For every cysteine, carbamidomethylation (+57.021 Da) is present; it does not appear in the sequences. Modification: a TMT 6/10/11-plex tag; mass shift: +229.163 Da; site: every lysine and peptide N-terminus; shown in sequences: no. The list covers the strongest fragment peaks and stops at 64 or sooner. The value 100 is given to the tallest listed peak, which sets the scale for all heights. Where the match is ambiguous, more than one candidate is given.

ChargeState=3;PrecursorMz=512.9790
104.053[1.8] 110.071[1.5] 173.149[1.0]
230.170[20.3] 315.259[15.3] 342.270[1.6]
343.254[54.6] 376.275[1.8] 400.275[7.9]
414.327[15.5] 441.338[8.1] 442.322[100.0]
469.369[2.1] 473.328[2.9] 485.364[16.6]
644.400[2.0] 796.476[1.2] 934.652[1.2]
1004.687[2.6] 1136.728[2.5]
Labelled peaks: b1 343.254 | whole tag 230.170 | a3 485.364 | a1 315.259 | b2 400.275 | y2 473.328 | b4 644.400 | y1 376.275 | imm(M) 104.053 | y5 796.476
Ranked matches:
* LGLMPPPEPK - 0.99
Theoretical neutral mass: 1535.9151 Da; Precursor mass error: +0.0 ppm; Bond coverage: 6 of 9; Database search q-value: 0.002; From protein: U4/U6 small nuclear ribonucleoprotein Prp3 (PRPF3, O43395); Location: 466-475; Organism: Homo sapiens; Order taken from the database: L3-M4, P6-E8

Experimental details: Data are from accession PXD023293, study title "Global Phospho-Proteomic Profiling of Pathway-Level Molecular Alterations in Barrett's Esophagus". Sample organism: Homo sapiens. Conditions of this sample: material: esophageal biopsy; multiplexed: Barrett's esophagus, paired adjacent normal and non-Barrett's control biopsies. The digesting enzyme was trypsin. Spectra from Q Exactive HF-X. The software merged each recognised isotope cluster into one peak at charge 1.